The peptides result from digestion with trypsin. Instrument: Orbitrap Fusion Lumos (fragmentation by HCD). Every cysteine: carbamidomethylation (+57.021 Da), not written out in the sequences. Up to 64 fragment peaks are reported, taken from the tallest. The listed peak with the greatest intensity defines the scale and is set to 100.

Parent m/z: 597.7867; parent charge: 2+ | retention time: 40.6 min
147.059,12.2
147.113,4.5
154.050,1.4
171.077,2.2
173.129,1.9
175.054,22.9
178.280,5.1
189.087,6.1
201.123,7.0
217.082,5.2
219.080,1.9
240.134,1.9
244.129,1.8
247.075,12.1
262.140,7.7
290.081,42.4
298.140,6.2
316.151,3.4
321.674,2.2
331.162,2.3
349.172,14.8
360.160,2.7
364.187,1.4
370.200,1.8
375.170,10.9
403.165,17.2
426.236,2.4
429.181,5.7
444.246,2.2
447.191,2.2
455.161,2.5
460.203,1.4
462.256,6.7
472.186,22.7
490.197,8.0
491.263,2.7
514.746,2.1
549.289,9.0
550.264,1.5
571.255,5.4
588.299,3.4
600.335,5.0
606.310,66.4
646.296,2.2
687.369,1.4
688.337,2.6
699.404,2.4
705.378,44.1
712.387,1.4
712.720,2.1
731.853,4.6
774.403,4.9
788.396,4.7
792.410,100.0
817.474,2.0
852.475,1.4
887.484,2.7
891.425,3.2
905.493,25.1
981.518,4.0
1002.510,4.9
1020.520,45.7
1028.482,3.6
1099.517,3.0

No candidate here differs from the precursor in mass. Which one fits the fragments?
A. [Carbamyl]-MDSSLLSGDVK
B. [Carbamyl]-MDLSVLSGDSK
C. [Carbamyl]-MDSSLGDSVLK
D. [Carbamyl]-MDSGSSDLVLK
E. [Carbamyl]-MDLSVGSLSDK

E, sequence [Carbamyl]-MDLSVGSLSDK.

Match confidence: 90%
Annotated peaks: {"a_1": 147.059, "y_1": 147.113, "int LS-CO": 173.129, "b_1": 175.054, "int LS": 201.123, "y_2-H2O": 244.129, "y_2": 262.140, "b_2": 290.081, "int DLS-H2O": 298.140, "int DLS": 316.151, "y_3-H2O": 331.162, "y_3": 349.172, "a_3": 375.170, "b_3": 403.165, "y_4-H2O": 444.246, "y_4": 462.256, "b_4-H2O": 472.186, "b_4": 490.197, "y_5": 549.289, "b_5-H2O": 571.255, "y_6-H2O": 588.299, "y_6": 606.310, "y_7-H2O": 687.369, "y_7": 705.378, "y_8-H2O": 774.403, "y_8": 792.410, "y_9-H2O": 887.484, "y_9": 905.493, "y_10-H2O": 1002.510, "y_10": 1020.520}